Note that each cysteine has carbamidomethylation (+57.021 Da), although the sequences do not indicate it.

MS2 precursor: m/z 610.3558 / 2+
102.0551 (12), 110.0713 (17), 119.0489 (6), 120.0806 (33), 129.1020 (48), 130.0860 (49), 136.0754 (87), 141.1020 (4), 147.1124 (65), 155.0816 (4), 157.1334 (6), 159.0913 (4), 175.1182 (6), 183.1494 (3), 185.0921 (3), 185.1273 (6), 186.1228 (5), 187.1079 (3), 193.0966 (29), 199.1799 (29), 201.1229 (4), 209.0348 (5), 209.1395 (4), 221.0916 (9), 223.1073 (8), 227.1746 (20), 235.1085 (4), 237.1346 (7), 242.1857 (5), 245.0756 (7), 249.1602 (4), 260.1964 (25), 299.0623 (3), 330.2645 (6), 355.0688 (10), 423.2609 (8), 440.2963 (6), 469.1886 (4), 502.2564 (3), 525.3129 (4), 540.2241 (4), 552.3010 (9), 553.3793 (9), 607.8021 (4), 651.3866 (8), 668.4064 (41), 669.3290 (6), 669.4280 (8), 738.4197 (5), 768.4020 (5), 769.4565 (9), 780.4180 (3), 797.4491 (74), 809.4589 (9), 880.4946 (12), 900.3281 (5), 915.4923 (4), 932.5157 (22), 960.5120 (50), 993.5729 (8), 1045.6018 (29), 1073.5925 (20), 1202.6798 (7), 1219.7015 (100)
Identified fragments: -
Putative IDs: not identified

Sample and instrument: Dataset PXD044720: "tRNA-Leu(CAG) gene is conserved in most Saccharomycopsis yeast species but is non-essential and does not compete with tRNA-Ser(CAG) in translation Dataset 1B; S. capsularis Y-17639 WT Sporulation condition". The sample was prepared from Saccharomycopsis capsularis. Conditions of this sample: strain: Y-17639; genotype: wild type; material: cells; medium: YM agar; time: 24 days; condition: sporulation. Digestion protease: trypsin. Data acquired on Q Exactive. The software merged each recognised isotope cluster into one peak at charge 1.